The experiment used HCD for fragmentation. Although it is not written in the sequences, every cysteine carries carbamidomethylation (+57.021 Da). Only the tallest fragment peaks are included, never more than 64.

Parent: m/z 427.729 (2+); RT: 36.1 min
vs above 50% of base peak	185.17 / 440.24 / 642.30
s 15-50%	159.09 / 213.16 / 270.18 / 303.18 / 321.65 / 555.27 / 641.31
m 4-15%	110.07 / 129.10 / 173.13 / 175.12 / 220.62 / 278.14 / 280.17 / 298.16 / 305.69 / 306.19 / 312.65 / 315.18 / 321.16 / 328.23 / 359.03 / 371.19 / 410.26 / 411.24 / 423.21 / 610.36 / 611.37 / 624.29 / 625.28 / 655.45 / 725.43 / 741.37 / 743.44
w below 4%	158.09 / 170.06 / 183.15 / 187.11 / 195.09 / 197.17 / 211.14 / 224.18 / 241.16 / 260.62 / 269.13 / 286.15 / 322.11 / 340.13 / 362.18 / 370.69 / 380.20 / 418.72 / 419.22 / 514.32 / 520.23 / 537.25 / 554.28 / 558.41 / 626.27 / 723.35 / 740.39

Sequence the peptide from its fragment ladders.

Charge 2+ and m/z 427.729 put the neutral mass of the precursor at 853.443 Da.

Reading from the C-terminal end, the y series starts at water plus a proton (19.018):
y1 175.12: +156.10 = R
y ion 303.18: +128.06 = a gap consistent with Q, or A + G
y ion 440.24: +137.06 = H
y ion 555.27: +115.03 = possibly D
y ion 642.30: +87.03 = S
y ion 741.37: +99.07 = V
The last y ion falls 113.08 short of MH+, which corresponds to L/I

From these steps alone: LVS<115.03>H<128.06>R. L = Leu or Ile.

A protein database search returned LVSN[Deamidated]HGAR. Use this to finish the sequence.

N[Deamidated] weighs 115.027, for the gap of 115.03.
GA weighs 128.059, for the gap of 128.06.
Whole peptide: calculated 853.441 Da, measured 853.443.

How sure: very strong
Peaks accounted for:
ion	m/z
immonium H	110.07
y(1)-NH3	158.09
y(1)	175.12
a(2)	185.17
internal VS	187.11
internal HG	195.09
b(2)	213.16
y(4)^2	220.62
y(5)^2	278.14
y(3)-NH3	286.15
y(3)	303.18
y(6)-H2O^2	312.65
y(6)^2	321.65
internal SN[Deamidated]H-H2O	322.11
internal SN[Deamidated]H	340.13
y(7)-H2O^2	362.18
y(7)^2	371.19
p-H2O^2	418.72
p-H2O^2 isotope	419.22
y(4)-NH3	423.21
y(4)	440.24
y(5)	555.27
y(6)-H2O	624.29
y(6)	642.30
y(7)-H2O	723.35
y(7)	741.37